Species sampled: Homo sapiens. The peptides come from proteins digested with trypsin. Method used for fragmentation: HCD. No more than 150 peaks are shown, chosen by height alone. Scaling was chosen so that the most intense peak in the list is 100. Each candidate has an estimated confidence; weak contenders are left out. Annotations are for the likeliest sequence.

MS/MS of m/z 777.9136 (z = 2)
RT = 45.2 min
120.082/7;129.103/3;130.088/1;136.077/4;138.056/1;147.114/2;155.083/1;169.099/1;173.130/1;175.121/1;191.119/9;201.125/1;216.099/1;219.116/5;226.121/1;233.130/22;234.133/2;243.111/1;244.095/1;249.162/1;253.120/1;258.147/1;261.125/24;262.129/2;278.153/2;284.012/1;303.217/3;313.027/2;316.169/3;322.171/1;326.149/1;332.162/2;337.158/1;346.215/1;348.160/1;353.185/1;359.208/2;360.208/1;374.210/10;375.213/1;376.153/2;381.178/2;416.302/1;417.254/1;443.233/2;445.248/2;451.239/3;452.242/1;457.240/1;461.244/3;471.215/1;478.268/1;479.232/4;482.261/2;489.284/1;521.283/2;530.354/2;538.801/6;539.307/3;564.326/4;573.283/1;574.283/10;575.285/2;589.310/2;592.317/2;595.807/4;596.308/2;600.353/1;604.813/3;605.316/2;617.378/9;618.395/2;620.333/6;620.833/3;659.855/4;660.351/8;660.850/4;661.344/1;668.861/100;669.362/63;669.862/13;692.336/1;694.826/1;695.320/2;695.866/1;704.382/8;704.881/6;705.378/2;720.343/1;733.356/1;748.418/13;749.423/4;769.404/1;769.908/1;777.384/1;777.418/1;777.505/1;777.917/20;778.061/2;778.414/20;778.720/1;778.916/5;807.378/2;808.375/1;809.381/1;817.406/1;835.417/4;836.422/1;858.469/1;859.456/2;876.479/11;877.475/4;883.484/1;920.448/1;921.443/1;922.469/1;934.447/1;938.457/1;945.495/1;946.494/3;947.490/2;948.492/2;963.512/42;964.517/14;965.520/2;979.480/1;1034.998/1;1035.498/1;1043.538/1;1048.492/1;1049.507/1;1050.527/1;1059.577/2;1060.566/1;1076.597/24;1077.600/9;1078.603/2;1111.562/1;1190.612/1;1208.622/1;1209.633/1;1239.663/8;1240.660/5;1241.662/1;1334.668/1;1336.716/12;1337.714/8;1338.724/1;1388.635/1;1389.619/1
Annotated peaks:
147.114 y1 +K
303.217 y2 +R
416.302 y3 +L
617.378 y5 +SN
748.418 y6 +M
876.479 y7 +Q
963.512 y8 +S
482.261 y8++
1076.597 y9 +L
538.801 y9++
1239.663 y10 +Y
620.333 y10++
1336.716 y11 +P
668.861 y11++
704.382 y12++ +A
219.116 b2 +FA
316.169 b3 +P
479.232 b4 +Y
592.317 b5 +L
938.457 b8 +SQM
129.103 y1-H2O
130.088 y1-NH3
600.353 y5-NH3
858.469 y7-H2O
859.456 y7-NH3
945.495 y8-H2O
946.494 y8-NH3
1059.577 y9-NH3
659.855 y11-H2O++
660.351 y11-NH3++
661.344 b6-H2O
920.448 b8-H2O
191.119 a2
451.239 a4
564.326 a5
769.404 precursor-NH3++
777.917 precursor++
169.099 AP internal
173.130 LS-CO internal
201.125 LS internal
216.099 SQ internal
233.130 PY-CO internal
261.125 PY internal
332.162 APY internal
374.210 PYL internal
445.248 APYL internal
461.244 PYLS internal
720.343 PYLSQM internal
120.082 imm F
136.077 imm Y
234.133 PY-CO internal isotope
262.129 PY internal isotope
375.213 PYL internal isotope
452.242 a4 isotope
539.307 y9++ isotope
620.833 y10++ isotope
660.850 y11-NH3++ isotope
669.362 y11++ isotope
669.862 y11++ 2nd isotope
704.881 y12++ isotope
705.378 y12++ 2nd isotope
749.423 y6 isotope
769.908 precursor-NH3++ isotope
778.414 precursor++ isotope
778.916 precursor++ 2nd isotope
877.475 y7 isotope
921.443 b8-H2O isotope
947.490 y8-NH3 isotope
964.517 y8 isotope
965.520 y8 2nd isotope
1077.600 y9 isotope
1078.603 y9 2nd isotope
1240.660 y10 isotope
1241.662 y10 2nd isotope
1337.714 y11 isotope
1338.724 y11 2nd isotope
Top hit: FAPYLSQMSNLRK (0.99)
Modifications: none
Calculated mass: 1553.8024 Da
Protein's organism: Homo sapiens
Measured neutral mass: 1553.813 Da